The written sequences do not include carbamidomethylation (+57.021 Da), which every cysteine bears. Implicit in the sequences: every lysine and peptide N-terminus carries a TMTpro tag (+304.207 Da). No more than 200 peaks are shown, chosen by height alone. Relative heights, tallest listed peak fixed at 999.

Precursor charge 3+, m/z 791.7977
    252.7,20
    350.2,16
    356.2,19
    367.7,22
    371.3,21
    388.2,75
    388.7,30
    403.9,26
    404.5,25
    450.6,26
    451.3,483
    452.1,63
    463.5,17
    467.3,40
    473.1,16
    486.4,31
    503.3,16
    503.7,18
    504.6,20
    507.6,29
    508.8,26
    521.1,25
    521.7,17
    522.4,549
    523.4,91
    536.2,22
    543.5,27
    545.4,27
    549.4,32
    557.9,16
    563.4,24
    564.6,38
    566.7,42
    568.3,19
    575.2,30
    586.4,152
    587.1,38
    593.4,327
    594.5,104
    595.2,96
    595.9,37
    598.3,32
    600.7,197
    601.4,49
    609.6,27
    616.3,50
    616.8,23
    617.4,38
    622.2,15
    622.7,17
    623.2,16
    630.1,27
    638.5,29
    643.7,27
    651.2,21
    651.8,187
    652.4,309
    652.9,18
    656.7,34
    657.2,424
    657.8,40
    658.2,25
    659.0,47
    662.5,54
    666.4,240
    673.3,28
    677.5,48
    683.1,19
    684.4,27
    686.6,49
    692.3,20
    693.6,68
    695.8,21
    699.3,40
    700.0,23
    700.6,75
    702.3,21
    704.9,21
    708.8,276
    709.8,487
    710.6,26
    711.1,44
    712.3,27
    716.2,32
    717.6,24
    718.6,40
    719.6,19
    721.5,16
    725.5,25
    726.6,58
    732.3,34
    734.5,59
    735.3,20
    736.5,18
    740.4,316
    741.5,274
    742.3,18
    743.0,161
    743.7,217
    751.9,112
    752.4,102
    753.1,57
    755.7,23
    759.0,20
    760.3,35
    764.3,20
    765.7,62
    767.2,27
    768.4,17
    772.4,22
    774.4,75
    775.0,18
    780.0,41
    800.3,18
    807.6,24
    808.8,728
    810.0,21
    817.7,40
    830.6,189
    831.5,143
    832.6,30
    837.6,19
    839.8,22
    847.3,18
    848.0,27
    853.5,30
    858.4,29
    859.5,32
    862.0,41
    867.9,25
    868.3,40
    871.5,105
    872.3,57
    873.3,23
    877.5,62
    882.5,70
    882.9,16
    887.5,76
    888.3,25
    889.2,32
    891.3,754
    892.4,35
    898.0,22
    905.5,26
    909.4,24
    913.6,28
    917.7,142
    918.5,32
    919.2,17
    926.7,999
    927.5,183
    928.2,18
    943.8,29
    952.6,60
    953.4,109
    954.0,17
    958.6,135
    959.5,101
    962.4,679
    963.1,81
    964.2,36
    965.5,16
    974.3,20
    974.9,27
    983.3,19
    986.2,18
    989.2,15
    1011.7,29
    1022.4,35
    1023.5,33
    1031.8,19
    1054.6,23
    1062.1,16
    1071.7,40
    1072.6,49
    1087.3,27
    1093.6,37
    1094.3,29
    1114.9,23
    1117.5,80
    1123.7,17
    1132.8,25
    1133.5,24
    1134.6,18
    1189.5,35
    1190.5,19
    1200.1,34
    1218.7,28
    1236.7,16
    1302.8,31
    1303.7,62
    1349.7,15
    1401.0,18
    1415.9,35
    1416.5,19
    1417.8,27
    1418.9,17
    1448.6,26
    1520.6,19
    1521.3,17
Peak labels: 926.7 is b16++ | 891.3 is b15++ | 808.8 is b14-H2O++ | 962.4 is b17++ | 522.4 is y2 | 451.3 is y1 | 593.4 is y3 | 740.4 is y4 | 652.4 is b11++ | 708.8 is b12++ | 830.6 is b5 | 743.0 is b13-H2O++ | 586.4 is b10-H2O++ | 917.7 is b16-H2O++ | 958.6 is y6 | 751.9 is b13++ | 871.5 is y5 | 594.5 is y3 isotope | 959.5 is y6 isotope | 595.2 is b10++ | 523.4 is y2 isotope | 887.5 is b6 | 452.1 is y1 isotope | 872.3 is y5 isotope | 1071.7 is y7 | 1415.9 is b12 | 1302.8 is b11 | 888.3 is b6 isotope | 1132.8 is b9
Possible identities:
- VVLDVGSGTGILSMFAAK - 99%
Mods: only the fixed ones; Calculated monoisotopic mass: 2372.3634 Da; Precursor mass error: +3.3 ppm; Explained intensity: 49%; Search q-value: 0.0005; Protein match: Protein arginine N-methyltransferase 8 (Prmt8, Q6PAK3); Organism: Mus musculus

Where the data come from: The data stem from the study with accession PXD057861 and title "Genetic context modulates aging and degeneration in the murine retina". The sample under study is from Mus musculus. Sample details: material: retina; mixed conditions: nine mouse strains at 4, 12 and 18 months, both sexes, plus pooled carrier channel. Protease for the digest: trypsin. Note that the data were acquired on Orbitrap Eclipse with CID fragmentation. MS2 resolution: low (0.5 m/z tolerance).